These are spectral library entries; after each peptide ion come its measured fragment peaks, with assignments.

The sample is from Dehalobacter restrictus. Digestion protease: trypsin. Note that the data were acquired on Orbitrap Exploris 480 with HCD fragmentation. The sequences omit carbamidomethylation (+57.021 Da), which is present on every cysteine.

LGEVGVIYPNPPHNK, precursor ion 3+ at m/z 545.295
{110.0712, 28}[Imm-H]  {120.0807, 39}  {129.1022, 40}[y1-H2O]  {130.0862, 18}[y1-NH3]  {133.0607, 21}
{136.0756, 83}[Imm-Y]  {143.1178, 12}[a2]  {147.1127, 34}[y1]  {171.1128, 26}[b2]  {171.1492, 24}
{173.1284, 30}  {175.1189, 34}  {183.1493, 18}  {187.0714, 12}  {199.1442, 10}
{201.1235, 19}  {211.1441, 9}  {212.1031, 26}  {229.1185, 11}  {270.1815, 16}[internal GVI]
{286.1399, 11}[internal GEV]  {290.1462, 35}  {294.1813, 15}  {300.1555, 24}[b3]  {343.1614, 10}[internal GEVG]
{371.2410, 20}  {398.2124, 16}[y3]  {402.2117, 19}[y7^2]  {405.1733, 11}  {442.2755, 18}
{456.2458, 14}[b5]  {465.2642, 17}  {473.2469, 13}  {474.2558, 40}  {476.2098, 16}
{495.2677, 15}[y4]  {555.3135, 17}[b6]  {572.3151, 15}  {592.3203, 100}[y5]  {601.8123, 12}
{630.6949, 18}  {639.7004, 16}  {645.8306, 10}  {646.3314, 13}  {657.3257, 10}
{666.3303, 21}  {684.3923, 51}  {695.2156, 17}  {696.2323, 9}  {702.8741, 10}
{704.2216, 14}  {706.3658, 13}[y6]  {726.4114, 27}  {743.3800, 30}  {744.2944, 20}
{797.4516, 33}  {803.4151, 59}[y7]  {826.4409, 12}  {857.3789, 13}  {890.4388, 16}
{916.5248, 15}  {944.5205, 20}  {966.4802, 24}[y8]  {1079.5620, 11}[y9]
Confidence in the match: near certain, 99%

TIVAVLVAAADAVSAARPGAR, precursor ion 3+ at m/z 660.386
{110.0713, 7}  {120.0808, 85}  {129.1022, 16}  {136.0756, 42}  {143.1179, 10}[internal VA-CO]
{147.1129, 9}  {157.1337, 9}  {166.0864, 6}  {171.1130, 9}[internal VA]  {173.1286, 6}
{175.1190, 15}[y1]  {185.1288, 11}  {185.1650, 11}[internal IV-CO]  {187.1442, 100}[a2]  {191.1180, 11}
{201.1238, 13}  {213.1601, 10}[internal IV]  {215.1392, 73}[b2]  {217.0822, 9}  {227.1035, 8}
{229.1184, 8}  {233.1287, 29}  {261.1238, 19}  {263.1422, 6}  {268.1660, 10}
{270.1817, 8}[internal VAV]  {278.1508, 9}  {284.1972, 13}[internal IVA]  {286.1757, 6}  {292.1300, 10}
{314.2083, 25}[b3]  {340.1871, 12}  {346.1395, 6}  {357.2138, 6}  {367.2337, 10}[b4-H2O]
{383.2648, 12}[internal IVAV]  {385.2435, 23}[b4]  {389.1824, 43}  {400.2306, 14}[y4]  {411.2603, 8}
{458.2620, 6}  {466.3039, 9}[b5-H2O]  {478.2751, 49}[y10^2]  {484.3162, 7}[b5]  {535.7887, 6}[y11^2]
{548.2828, 10}  {571.3002, 14}  {571.3537, 6}  {606.8262, 38}[y13^2]  {642.3431, 63}[y14^2]
{686.3721, 7}  {691.8783, 76}[y15^2]  {706.8866, 5}  {748.4200, 79}[y16^2]  {768.4099, 10}[y8-NH3]
{787.4178, 14}  {797.9543, 39}[y17^2]  {833.4739, 65}[y18^2]  {846.4370, 8}  {881.4514, 6}
{883.0074, 66}[y19^2]  {906.4907, 11}  {916.4780, 9}  {934.4871, 46}
Confidence in the match: near certain, 99%

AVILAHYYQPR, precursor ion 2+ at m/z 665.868
{110.0711, 26}[Imm-H]  {129.1021, 6}  {136.0756, 8}[Imm-Y]  {143.1177, 56}[a2]  {158.0923, 4}[y1-NH3]
{171.1126, 57}[b2]  {175.1189, 21}[y1]  {185.1647, 7}[internal VI-CO]  {199.1805, 9}[internal IL-CO]  {209.1033, 11}[internal AH]
{213.1599, 10}[internal VI]  {227.1756, 9}[internal IL]  {233.1288, 6}  {239.1756, 12}  {255.1455, 11}[y2-NH3]
{272.1722, 16}[y2]  {284.1970, 60}[b3]  {298.2126, 4}[internal ILA]  {301.1298, 5}[internal HY]  {305.1609, 8}
{322.1874, 8}[internal LAH]  {355.2339, 9}  {369.2855, 4}[a4]  {372.1666, 5}[internal AHY]  {397.2806, 14}[b4]
{400.2303, 8}[y3]  {432.2115, 44}[y6^2]  {436.2009, 11}  {467.7301, 20}[y7^2]  {468.3175, 5}[b5]
{480.2463, 4}  {484.7972, 5}  {517.3088, 7}  {517.7559, 17}  {524.2718, 18}[y8^2]
{563.2931, 34}[y4]  {573.2717, 11}  {577.3815, 5}  {579.2781, 6}  {580.8137, 19}[y9^2]
{588.3248, 13}  {592.2514, 5}[internal HYYQ]  {596.3016, 5}  {601.3484, 6}  {604.3428, 14}
{604.8385, 20}  {605.3277, 8}  {613.3484, 11}  {630.3961, 19}  {663.2881, 5}
{701.4304, 9}  {703.3526, 6}  {726.3560, 75}[y5]  {768.4391, 4}[b7]  {774.3883, 11}
{814.5142, 4}  {824.4980, 5}  {863.4146, 93}[y6]  {934.4517, 100}[y7]  {937.4526, 10}
{968.5875, 8}  {1034.5043, 30}  {1047.5360, 64}[y8]  {1160.6200, 24}[y9]
Confidence in the match: near certain, 99%